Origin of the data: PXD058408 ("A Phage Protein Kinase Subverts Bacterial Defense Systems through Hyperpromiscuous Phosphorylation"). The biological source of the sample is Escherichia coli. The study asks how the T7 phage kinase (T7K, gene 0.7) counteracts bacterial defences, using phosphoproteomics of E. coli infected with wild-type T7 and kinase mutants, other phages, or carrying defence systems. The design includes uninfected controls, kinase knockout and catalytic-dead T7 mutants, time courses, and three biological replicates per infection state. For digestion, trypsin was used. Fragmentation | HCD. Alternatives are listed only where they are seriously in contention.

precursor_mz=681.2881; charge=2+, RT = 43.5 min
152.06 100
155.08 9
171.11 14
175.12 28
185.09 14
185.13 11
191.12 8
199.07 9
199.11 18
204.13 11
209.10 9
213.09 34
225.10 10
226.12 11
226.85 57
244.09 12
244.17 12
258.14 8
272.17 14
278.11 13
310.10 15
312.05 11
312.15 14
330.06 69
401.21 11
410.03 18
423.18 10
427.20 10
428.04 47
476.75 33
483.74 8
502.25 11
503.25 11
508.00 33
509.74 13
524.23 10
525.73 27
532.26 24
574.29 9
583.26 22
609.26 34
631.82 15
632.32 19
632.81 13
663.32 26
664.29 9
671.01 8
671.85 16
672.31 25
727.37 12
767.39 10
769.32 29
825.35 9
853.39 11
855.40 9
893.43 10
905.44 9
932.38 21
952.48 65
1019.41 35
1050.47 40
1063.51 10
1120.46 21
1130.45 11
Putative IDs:
#1 GSPTSYGEFC(cam)EK, good, 90%
Modifications: carbamidomethylation on C10
Explained intensity: 12%
Cleavages seen: 5 of 11
Fragment assignments:
769.32,y6
932.38,y7 +Y
1019.41,y8 +S
1120.46,y9 +T
609.26,y10 2+ +P
258.14,y2-H2O